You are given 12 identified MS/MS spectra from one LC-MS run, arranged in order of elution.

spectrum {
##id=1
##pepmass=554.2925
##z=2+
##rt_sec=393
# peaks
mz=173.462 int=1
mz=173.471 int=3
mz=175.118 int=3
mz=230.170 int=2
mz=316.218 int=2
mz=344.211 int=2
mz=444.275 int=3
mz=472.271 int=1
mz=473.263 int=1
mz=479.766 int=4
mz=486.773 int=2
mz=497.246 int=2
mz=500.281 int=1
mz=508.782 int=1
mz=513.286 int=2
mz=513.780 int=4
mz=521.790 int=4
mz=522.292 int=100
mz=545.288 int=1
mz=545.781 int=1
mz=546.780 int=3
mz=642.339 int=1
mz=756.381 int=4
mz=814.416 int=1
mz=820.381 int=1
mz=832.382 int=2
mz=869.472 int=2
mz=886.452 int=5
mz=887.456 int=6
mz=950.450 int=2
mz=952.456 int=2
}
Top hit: (tmt)-NQM(ox)SNLR 90%
Elemental formula: C41[13C]4H79N14[15N]O15S
Calculated monoisotopic mass: 1106.5705 Da
Mass error: -0.1 ppm
Source protein: Uncharacterized protein (CTHT_0038930, G0S3U6)
Protein positions: 299-305
Protein's organism: Chaetomium thermophilum
Annotated peaks: {"175.118": "y1", "230.170": "tag ion", "316.218": "a1", "344.211": "b1", "444.275": "a2", "472.271": "b2", "522.292": "precursor-CH4SO(2+)", "545.288": "precursor-H2O(2+)", "545.781": "precursor-NH3(2+)", "642.339": "b4-CH4SO", "756.381": "b5-CH4SO", "820.381": "b5", "869.472": "b6-CH4SO"}

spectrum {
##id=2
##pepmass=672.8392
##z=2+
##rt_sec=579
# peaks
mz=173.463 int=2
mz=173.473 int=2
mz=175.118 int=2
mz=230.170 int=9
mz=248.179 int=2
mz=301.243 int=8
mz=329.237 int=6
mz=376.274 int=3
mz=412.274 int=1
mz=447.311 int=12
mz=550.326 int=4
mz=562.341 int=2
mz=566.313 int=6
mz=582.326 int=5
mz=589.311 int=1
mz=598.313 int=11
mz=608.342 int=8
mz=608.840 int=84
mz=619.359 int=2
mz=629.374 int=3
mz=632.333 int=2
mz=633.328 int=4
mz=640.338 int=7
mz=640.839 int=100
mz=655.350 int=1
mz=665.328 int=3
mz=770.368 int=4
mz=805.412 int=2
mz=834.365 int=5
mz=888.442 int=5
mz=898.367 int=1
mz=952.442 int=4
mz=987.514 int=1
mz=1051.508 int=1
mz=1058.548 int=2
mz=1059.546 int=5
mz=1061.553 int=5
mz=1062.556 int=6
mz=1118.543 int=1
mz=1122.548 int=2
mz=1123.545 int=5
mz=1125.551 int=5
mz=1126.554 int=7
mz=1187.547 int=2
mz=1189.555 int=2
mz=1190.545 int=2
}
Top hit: (tmt)-VM(ox)C(cam)M(ox)DAK(tmt) 90%
Elemental formula: C49[13C]8H99N11[15N]2O17S3
Calculated monoisotopic mass: 1343.6653 Da
Mass error: -1.1 ppm
Source protein: Succinate--CoA ligase [ADP-forming] subunit beta, mitochondrial (CTHT_0005390, G0RY46)
Protein positions: 695-701
Protein's organism: Chaetomium thermophilum
Annotated peaks: {"230.170": "tag ion", "301.243": "a1", "329.237": "b1", "376.274": "y1", "412.274": "b2-CH4SO", "447.311": "y2", "562.341": "y3", "640.839": "precursor-CH4SO(2+)", "834.365": "b5-CH4SO", "898.367": "b5", "952.442": "y6-CH4SO"}

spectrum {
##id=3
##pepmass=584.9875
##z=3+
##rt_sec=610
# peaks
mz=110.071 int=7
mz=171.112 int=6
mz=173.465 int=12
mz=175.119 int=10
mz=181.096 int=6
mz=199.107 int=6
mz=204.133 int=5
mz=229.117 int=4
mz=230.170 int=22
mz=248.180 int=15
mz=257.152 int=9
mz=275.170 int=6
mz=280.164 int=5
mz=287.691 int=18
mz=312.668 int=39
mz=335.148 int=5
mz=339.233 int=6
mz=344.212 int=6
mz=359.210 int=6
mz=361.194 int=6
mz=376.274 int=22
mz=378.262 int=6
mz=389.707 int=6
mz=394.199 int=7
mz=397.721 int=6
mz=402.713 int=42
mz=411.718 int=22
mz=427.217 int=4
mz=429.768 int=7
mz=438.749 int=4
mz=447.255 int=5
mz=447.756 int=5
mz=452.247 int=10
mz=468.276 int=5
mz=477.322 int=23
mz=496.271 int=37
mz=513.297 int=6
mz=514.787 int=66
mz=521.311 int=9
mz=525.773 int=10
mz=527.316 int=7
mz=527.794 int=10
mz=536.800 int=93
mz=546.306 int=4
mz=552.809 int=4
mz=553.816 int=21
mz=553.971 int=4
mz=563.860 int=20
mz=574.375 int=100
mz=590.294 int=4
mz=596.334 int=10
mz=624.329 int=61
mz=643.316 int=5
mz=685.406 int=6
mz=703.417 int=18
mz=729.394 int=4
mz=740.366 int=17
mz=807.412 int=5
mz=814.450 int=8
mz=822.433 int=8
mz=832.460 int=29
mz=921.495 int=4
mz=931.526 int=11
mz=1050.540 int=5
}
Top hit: (tmt)-EHQPTVEEPTK(tmt) 99%
Elemental formula: C71[13C]8H127N17[15N]2O25
Calculated monoisotopic mass: 1751.9460 Da
Mass error: -3.0 ppm
Source protein: Mitochondrial genome maintenance protein MGM101 (CTHT_0044670, G0S960)
Protein positions: 8-18
Protein's organism: Chaetomium thermophilum
Annotated peaks: {"110.071": "immonium H", "171.112": "internal PT-CO", "181.096": "internal PT-H2O", "199.107": "internal PT", "229.117": "internal VE", "230.170": "tag ion", "287.691": "y3(2+)", "312.668": "b3(2+)", "359.210": "b1", "361.194": "b4(2+)", "376.274": "y1", "402.713": "b5-H2O(2+)", "411.718": "b5(2+)", "427.217": "internal PTVE", "452.247": "b6-H2O(2+)", "468.276": "a2", "477.322": "y2", "496.271": "b2", "525.773": "b7(2+)", "574.375": "y3", "590.294": "b8(2+)", "596.334": "a3", "624.329": "b3", "685.406": "y4-H2O", "703.417": "y4", "814.450": "y5-H2O", "822.433": "b5", "832.460": "y5", "921.495": "b6", "931.526": "y6", "1050.540": "b7"}

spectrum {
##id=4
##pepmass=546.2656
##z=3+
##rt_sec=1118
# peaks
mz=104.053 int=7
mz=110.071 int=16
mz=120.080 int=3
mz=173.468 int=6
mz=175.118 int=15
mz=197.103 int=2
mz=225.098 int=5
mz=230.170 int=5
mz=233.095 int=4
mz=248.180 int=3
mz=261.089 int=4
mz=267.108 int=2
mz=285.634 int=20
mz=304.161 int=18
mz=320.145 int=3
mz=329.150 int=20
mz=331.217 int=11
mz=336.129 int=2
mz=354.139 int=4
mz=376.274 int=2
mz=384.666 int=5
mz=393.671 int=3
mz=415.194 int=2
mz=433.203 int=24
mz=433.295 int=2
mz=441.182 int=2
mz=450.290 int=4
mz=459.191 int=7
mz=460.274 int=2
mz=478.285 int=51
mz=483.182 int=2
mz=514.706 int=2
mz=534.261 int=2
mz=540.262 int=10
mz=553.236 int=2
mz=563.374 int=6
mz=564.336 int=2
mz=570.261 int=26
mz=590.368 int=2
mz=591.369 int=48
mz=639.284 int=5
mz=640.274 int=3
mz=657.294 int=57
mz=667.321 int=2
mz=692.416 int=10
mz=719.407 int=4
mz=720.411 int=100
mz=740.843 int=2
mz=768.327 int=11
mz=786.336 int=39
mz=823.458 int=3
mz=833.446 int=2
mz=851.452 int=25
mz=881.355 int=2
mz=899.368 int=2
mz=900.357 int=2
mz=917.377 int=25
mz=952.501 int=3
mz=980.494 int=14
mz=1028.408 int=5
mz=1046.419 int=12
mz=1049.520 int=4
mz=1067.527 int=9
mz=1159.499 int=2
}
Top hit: (tmt)-TFLEMESHEER 99%
Elemental formula: C67[13C]4H110N17[15N]O24S
Calculated monoisotopic mass: 1635.7766 Da
Mass error: -1.0 ppm
Source protein: Coatomer subunit delta (CTHT_0026330, G0S6I4)
Protein positions: 132-142
Protein's organism: Chaetomium thermophilum
Annotated peaks: {"104.053": "immonium M", "110.071": "immonium H", "120.080": "immonium F", "175.118": "y1", "197.103": "internal SH-CO", "225.098": "internal SH", "230.170": "tag ion", "233.095": "internal EM-CO", "261.089": "internal EM", "267.108": "internal HE", "285.634": "y4(2+)", "304.161": "y2", "320.145": "y5-H2O(2+)", "329.150": "y5(2+)", "331.217": "b1", "336.129": "internal ESH-H2O", "354.139": "internal ESH", "384.666": "y6-H2O(2+)", "393.671": "y6(2+)", "415.194": "y3-H2O", "433.203": "y3", "450.290": "a2", "459.191": "y7(2+)", "460.274": "b2-H2O", "478.285": "b2", "483.182": "internal ESHE", "514.706": "y8-H2O(2+)", "540.262": "precursor-H2O(3+)", "553.236": "y4-NH3", "563.374": "a3", "570.261": "y4", "591.369": "b3", "639.284": "y5-H2O", "657.294": "y5", "667.321": "b9(2+)", "692.416": "a4", "720.411": "b4", "768.327": "y6-H2O", "786.336": "y6", "823.458": "a5", "833.446": "b5-H2O", "851.452": "b5", "899.368": "y7-H2O", "900.357": "y7-NH3", "917.377": "y7", "952.501": "a6", "980.494": "b6", "1028.408": "y8-H2O", "1046.419": "y8", "1049.520": "b7-H2O", "1067.527": "b7", "1159.499": "y9"}

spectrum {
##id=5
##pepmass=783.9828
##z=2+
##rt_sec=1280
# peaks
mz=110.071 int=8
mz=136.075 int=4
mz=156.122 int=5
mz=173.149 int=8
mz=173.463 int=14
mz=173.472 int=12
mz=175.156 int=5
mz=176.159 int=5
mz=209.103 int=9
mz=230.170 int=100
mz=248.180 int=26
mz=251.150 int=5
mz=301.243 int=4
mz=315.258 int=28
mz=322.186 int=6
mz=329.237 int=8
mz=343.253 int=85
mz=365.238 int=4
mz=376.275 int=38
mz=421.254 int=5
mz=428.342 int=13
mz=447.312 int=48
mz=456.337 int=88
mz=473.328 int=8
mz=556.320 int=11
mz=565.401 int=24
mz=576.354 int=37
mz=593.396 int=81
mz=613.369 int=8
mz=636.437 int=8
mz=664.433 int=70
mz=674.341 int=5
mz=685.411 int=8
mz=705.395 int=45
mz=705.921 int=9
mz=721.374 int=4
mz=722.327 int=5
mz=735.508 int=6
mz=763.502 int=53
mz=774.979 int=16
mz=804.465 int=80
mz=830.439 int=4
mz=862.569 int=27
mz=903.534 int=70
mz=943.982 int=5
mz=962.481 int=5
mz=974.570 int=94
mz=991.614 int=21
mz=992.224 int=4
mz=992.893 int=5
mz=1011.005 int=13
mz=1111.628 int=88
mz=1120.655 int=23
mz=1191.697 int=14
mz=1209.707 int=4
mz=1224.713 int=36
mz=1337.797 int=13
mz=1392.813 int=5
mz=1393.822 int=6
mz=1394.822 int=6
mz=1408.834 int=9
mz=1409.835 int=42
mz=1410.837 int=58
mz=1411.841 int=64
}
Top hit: (tmt)-LLHAVVEEAK(tmt) 99%
Elemental formula: C66[13C]8H125N15[15N]2O19
Calculated monoisotopic mass: 1565.9547 Da
Mass error: -2.3 ppm
Source protein: Putative dihydroorotate protein (CTHT_0037330, G0S7X5)
Protein positions: 315-324
Protein's organism: Chaetomium thermophilum
Annotated peaks: {"110.071": "immonium H", "209.103": "internal HA", "230.170": "tag ion", "251.150": "internal LH", "315.258": "a1", "322.186": "internal LHA", "343.253": "b1", "376.275": "y1", "421.254": "internal LHAV", "428.342": "a2", "447.312": "y2", "456.337": "b2", "556.320": "y8(2+)", "565.401": "a3", "576.354": "y3", "593.396": "b3", "636.437": "a4", "664.433": "b4", "705.395": "y4", "735.508": "a5", "763.502": "b5", "774.979": "precursor-H2O(2+)", "804.465": "y5", "862.569": "b6", "903.534": "y6", "974.570": "y7", "991.614": "b7", "1111.628": "y8", "1120.655": "b8", "1191.697": "b9", "1224.713": "y9"}

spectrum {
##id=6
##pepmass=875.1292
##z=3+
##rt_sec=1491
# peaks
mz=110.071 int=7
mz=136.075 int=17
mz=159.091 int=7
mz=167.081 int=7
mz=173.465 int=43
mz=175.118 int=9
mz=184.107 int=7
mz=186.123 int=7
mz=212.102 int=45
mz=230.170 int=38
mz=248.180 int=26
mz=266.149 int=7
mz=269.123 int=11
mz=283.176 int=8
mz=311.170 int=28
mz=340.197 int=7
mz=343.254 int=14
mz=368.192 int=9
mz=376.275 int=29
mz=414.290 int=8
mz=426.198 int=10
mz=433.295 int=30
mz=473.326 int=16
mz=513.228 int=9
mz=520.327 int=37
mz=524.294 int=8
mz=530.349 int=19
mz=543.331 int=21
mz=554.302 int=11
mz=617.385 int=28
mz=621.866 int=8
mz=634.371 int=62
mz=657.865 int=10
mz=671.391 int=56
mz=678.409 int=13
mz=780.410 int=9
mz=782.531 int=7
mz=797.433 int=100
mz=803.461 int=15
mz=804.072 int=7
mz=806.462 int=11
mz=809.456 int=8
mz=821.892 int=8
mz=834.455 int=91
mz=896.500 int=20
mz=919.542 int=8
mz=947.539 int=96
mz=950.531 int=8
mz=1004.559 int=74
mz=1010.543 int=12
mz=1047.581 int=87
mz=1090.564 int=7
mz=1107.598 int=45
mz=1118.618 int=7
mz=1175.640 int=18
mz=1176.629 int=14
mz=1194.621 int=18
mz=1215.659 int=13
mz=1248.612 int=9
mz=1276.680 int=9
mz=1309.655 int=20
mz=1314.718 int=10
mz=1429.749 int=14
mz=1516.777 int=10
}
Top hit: (tmt)-IAEQYLGPNVDSPNVYNSGK(tmt) 99%
Elemental formula: C111[13C]8H185N27[15N]2O37
Calculated monoisotopic mass: 2622.3695 Da
Mass error: -1.4 ppm
Source protein: Alpha-mannosidase (CTHT_0067100, G0SGP6)
Protein positions: 262-281
Protein's organism: Chaetomium thermophilum
Annotated peaks: {"136.075": "immonium Y", "184.107": "internal PN-CO", "212.102": "internal PN", "230.170": "tag ion", "269.123": "internal GPN", "311.170": "internal PNV", "343.254": "b1", "368.192": "internal GPNV", "376.275": "y1", "414.290": "b2", "426.198": "internal PNVD", "433.295": "y2", "513.228": "internal PNVDS", "520.327": "y3", "543.331": "b3", "554.302": "y8(2+)", "634.371": "y4", "671.391": "b4", "780.410": "y5-NH3", "797.433": "y5", "806.462": "a5", "834.455": "b5", "896.500": "y6", "919.542": "a6", "947.539": "b6", "1004.559": "b7", "1010.543": "y7", "1090.564": "y8-NH3", "1107.598": "y8", "1176.629": "y9-H2O", "1194.621": "y9", "1215.659": "b9", "1309.655": "y10", "1314.718": "b10", "1429.749": "b11", "1516.777": "b12"}

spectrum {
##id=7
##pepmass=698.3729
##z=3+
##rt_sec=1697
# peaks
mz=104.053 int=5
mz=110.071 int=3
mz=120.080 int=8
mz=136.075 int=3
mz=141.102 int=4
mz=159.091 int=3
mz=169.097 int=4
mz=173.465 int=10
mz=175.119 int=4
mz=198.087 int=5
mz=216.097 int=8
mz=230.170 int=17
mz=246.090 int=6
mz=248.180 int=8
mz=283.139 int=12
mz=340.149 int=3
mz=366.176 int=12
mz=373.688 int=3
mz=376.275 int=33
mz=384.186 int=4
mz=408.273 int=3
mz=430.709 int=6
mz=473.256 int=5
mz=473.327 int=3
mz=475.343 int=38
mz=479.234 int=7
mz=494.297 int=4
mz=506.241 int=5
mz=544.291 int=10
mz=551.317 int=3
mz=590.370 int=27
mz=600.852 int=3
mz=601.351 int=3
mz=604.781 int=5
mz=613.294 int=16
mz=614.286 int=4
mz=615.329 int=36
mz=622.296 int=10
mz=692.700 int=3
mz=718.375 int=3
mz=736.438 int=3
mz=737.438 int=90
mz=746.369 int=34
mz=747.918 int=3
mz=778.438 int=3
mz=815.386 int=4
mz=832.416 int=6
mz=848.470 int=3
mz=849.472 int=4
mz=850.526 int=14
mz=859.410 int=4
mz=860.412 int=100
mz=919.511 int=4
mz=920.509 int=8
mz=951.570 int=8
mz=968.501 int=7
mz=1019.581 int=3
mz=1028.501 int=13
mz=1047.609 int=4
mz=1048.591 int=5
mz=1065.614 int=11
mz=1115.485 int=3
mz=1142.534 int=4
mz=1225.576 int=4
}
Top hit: (tmt)-IK(tmt)DGDNVFFFNYR 90%
Elemental formula: C93[13C]8H147N21[15N]2O25
Calculated monoisotopic mass: 2092.1148 Da
Mass error: -8.5 ppm
Source protein: 2,3-bisphosphoglycerate-independent phosphoglycerate mutase (CTHT_0016420, G0S293)
Protein positions: 250-262
Protein's organism: Chaetomium thermophilum
Annotated peaks: {"120.080": "immonium F", "136.075": "immonium Y", "175.119": "y1", "230.170": "tag ion", "373.688": "y5(2+)", "408.273": "b3(2+)", "494.297": "b5(2+)", "551.317": "b6(2+)", "600.852": "b7(2+)", "601.351": "b7(2+) isotope", "692.700": "precursor-NH3(3+)", "746.369": "y5", "747.918": "b9(2+)"}

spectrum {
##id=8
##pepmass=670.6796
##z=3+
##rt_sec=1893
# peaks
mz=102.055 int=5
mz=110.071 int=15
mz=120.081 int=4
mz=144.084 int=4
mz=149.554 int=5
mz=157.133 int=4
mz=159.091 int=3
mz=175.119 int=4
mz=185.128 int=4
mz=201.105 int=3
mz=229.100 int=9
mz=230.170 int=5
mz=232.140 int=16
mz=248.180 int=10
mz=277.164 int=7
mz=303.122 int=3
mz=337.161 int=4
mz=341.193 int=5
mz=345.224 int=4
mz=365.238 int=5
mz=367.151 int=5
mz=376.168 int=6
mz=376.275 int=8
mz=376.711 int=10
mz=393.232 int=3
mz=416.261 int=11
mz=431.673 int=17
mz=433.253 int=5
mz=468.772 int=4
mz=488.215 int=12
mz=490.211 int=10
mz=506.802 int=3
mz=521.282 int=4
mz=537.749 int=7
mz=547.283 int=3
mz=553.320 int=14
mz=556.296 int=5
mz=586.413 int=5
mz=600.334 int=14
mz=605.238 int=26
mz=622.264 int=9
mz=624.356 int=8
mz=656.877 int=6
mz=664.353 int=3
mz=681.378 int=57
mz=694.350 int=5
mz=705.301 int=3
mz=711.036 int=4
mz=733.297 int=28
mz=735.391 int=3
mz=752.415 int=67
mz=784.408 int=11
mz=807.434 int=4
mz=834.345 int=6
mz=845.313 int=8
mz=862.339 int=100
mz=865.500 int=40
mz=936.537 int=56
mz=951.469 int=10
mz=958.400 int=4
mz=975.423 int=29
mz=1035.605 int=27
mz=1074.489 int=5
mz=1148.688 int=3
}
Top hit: (tmt)-SNEPDGSSAALASM(ox)AK(tmt) 85%
Elemental formula: C77[13C]8H142N20[15N]2O31S
Calculated monoisotopic mass: 2009.0141 Da
Mass error: +1.4 ppm
Source protein: Uncharacterized protein (CTHT_0043130, G0SAQ6)
Protein positions: 1235-1250
Protein's organism: Chaetomium thermophilum
Annotated peaks: {"102.055": "immonium E", "230.170": "tag ion", "341.193": "y4(2+)", "376.275": "y1", "376.711": "y5(2+)", "433.253": "y6(2+)", "468.772": "y7(2+)", "664.353": "y4-NH3", "681.378": "y4", "735.391": "y5-NH3", "752.415": "y5", "865.500": "y6", "936.537": "y7", "1074.489": "b9"}

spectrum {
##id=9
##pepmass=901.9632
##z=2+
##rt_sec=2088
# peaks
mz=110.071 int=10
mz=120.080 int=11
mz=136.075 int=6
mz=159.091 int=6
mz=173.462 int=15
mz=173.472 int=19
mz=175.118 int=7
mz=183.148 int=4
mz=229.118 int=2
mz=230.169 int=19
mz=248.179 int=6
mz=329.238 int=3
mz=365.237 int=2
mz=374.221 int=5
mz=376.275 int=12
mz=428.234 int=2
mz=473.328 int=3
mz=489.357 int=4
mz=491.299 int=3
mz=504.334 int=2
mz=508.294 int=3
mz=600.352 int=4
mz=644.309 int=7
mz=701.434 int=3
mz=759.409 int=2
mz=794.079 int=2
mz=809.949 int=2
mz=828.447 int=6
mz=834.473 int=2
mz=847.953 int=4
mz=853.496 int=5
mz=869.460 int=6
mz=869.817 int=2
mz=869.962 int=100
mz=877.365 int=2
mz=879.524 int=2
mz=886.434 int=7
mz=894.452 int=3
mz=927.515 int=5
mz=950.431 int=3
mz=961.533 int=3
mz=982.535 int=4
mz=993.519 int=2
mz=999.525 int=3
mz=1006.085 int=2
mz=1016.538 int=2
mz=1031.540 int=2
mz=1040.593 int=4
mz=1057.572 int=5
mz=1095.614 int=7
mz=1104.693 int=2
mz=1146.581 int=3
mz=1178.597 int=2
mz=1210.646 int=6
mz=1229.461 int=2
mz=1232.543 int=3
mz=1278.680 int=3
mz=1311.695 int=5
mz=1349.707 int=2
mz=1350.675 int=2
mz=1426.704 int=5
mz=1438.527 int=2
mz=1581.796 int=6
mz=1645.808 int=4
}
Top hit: (tmt)-M(ox)DTDLEIFGFLTR 90%
Elemental formula: C78[13C]4H128N17[15N]O25S
Calculated monoisotopic mass: 1801.9123 Da
Mass error: -0.3 ppm
Source protein: Aminopeptidase-like protein (CTHT_0067260, G0SGR2)
Protein positions: 296-308
Protein's organism: Chaetomium thermophilum
Annotated peaks: {"120.080": "immonium F", "175.118": "y1", "230.169": "tag ion", "428.234": "b2-CH4SO", "644.309": "b4-CH4SO", "853.496": "y7", "869.962": "precursor-CH4SO(2+)", "886.434": "b6-CH4SO", "950.431": "b6", "982.535": "y8", "1095.614": "y9", "1146.581": "b8-CH4SO", "1210.646": "y10", "1311.695": "y11", "1350.675": "b10-CH4SO", "1426.704": "y12"}

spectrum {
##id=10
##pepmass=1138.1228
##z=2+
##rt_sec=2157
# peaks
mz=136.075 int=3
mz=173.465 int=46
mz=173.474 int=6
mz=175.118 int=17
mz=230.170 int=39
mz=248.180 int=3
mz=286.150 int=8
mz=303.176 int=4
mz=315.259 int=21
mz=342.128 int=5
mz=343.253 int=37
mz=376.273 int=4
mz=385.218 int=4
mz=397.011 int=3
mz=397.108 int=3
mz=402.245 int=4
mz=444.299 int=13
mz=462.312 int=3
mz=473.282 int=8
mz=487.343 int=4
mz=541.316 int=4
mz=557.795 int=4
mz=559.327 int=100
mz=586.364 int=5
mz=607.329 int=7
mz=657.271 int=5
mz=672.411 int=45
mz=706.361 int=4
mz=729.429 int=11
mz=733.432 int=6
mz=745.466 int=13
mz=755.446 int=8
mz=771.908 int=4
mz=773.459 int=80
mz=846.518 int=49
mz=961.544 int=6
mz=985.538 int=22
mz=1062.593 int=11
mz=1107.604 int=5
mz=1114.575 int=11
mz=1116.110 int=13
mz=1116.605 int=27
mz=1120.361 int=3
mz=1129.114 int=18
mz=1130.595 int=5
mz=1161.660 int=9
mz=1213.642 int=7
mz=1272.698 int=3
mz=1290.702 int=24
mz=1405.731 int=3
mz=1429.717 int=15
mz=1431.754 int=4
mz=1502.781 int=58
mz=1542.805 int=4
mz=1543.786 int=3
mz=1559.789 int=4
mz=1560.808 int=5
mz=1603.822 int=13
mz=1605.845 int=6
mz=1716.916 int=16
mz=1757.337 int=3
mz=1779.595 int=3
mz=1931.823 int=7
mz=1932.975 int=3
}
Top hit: (tmt)-LTDLTPDEVTDLFLAVQR 99%
Elemental formula: C99[13C]4H168N23[15N]O33
Calculated monoisotopic mass: 2274.2310 Da
Mass error: +0.0 ppm
Source protein: Bis(5'-adenosyl)-triphosphatase (CTHT_0032930, G0S5H0)
Protein positions: 71-88
Protein's organism: Chaetomium thermophilum
Annotated peaks: {"175.118": "y1", "230.170": "tag ion", "286.150": "y2-NH3", "303.176": "y2", "315.259": "a1", "342.128": "internal PDE", "343.253": "b1", "385.218": "y3-NH3", "402.245": "y3", "444.299": "b2", "473.282": "y4", "541.316": "b3-H2O", "559.327": "b3", "586.364": "y5", "657.271": "internal PDEVTD", "672.411": "b4", "733.432": "y6", "745.466": "a5", "755.446": "b5-H2O", "773.459": "b5", "846.518": "y7", "961.544": "y8", "985.538": "b7", "1062.593": "y9", "1114.575": "b8", "1129.114": "precursor-H2O(2+)", "1161.660": "y10", "1213.642": "b9", "1272.698": "y11-H2O", "1290.702": "y11", "1405.731": "y12", "1429.717": "b11", "1502.781": "y13", "1542.805": "b12", "1603.822": "y14", "1716.916": "y15", "1932.975": "y17"}

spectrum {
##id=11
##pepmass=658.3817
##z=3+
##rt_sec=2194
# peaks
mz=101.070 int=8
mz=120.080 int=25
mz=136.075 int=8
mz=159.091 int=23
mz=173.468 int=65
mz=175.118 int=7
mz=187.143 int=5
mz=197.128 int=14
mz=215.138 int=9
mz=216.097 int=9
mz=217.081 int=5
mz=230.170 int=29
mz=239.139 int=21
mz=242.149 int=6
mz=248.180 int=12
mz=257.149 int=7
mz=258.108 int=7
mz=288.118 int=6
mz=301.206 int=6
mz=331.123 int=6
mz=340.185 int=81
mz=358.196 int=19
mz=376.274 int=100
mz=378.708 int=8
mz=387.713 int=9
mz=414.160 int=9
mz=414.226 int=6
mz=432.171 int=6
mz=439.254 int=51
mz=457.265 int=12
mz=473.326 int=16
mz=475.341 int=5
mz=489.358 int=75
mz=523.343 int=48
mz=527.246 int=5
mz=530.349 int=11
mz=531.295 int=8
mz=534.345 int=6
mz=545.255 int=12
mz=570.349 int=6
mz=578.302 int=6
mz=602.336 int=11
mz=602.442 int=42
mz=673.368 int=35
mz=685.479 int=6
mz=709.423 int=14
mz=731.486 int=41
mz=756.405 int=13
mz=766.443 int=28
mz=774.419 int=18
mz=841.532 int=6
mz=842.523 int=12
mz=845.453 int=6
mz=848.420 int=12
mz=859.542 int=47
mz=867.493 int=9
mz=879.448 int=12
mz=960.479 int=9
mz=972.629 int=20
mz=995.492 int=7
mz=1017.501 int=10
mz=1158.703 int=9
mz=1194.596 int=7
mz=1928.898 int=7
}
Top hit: (ac)-TLTVLTDSQIQELLK(tmt) 99%
Elemental formula: C85[13C]4H154N19[15N]O29
Calculated monoisotopic mass: 1972.1295 Da
Mass error: -3.2 ppm
Source protein: Ornithine cyclodeaminase-like protein (CTHT_0042530, G0SAJ7)
Protein positions: 2-16
Protein's organism: Chaetomium thermophilum
Annotated peaks: {"101.070": "immonium Q", "187.143": "internal LT-CO", "197.128": "internal LT-H2O", "215.138": "internal LT", "216.097": "internal SQ", "217.081": "internal TD", "230.170": "tag ion", "239.139": "b2-H2O", "242.149": "internal QI", "257.149": "b2", "258.108": "internal QE", "331.123": "internal DSQ", "340.185": "b3-H2O", "358.196": "b3", "376.274": "y1", "432.171": "internal TDSQ", "439.254": "b4-H2O", "457.265": "b4", "489.358": "y2", "570.349": "b5", "602.442": "y3", "731.486": "y4", "841.532": "y5-H2O", "842.523": "y5-NH3", "859.542": "y5", "972.629": "y6"}

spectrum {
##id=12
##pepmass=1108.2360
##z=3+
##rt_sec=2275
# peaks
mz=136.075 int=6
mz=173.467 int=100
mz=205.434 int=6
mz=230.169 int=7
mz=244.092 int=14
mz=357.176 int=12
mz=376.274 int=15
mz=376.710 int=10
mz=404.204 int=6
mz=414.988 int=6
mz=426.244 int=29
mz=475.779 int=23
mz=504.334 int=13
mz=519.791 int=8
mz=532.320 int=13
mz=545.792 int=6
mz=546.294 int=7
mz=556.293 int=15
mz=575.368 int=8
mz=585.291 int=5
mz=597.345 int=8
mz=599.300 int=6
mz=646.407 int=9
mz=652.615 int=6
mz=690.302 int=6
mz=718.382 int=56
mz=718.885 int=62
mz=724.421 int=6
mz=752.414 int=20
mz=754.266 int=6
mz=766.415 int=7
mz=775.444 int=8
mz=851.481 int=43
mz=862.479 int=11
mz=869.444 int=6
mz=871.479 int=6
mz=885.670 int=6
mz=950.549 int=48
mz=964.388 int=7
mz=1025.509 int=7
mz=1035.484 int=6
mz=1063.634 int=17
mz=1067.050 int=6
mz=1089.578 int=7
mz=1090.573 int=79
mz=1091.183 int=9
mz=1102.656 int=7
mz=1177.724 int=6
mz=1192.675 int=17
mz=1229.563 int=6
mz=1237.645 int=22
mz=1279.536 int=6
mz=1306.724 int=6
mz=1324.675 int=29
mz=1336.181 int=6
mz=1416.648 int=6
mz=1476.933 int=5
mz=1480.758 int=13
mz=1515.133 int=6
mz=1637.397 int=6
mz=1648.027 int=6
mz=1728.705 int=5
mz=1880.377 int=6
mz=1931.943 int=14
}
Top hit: (tmt)-DPNPVVVLENELMYGVSFPMSEAAQK(tmt) 99%
Elemental formula: C143[13C]8H238N32[15N]2O45S2
Calculated monoisotopic mass: 3321.7031 Da
Mass error: -5.1 ppm
Source protein: Pyruvate dehydrogenase E1 component subunit beta, mitochondrial (CTHT_0006350, G0RYE0)
Protein positions: 216-241
Protein's organism: Chaetomium thermophilum
Annotated peaks: {"136.075": "immonium Y", "230.169": "tag ion", "244.092": "internal EN", "357.176": "internal LEN", "376.274": "y1", "504.334": "y2", "545.792": "y8(2+)", "546.294": "y8(2+) isotope", "556.293": "b3", "575.368": "y3", "646.407": "y4", "724.421": "a5", "752.414": "b5", "775.444": "y5", "851.481": "b6", "862.479": "y6", "950.549": "b7", "1063.634": "b8", "1090.573": "y8", "1192.675": "b9", "1237.645": "y9", "1306.724": "b10", "1324.675": "y10", "1480.758": "y12"}

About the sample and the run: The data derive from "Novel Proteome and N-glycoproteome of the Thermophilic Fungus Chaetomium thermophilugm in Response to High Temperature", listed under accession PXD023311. Source species: Thermochaetoides thermophila. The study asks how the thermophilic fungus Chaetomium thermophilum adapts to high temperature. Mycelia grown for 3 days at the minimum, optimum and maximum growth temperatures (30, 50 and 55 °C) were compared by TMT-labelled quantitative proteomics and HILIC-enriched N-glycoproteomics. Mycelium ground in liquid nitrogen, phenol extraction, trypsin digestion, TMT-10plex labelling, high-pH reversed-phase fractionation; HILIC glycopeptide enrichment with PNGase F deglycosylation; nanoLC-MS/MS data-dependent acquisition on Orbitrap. Sample conditions: strain: CGMCC 3.17990; material: mycelium; medium: CCM medium; time: 3 days growth; temperature: 30, 50 and 55 °C mixed in one TMT set; fraction: 2. Digestion: trypsin. Fragmentation: HCD; instrument: Q Exactive Plus.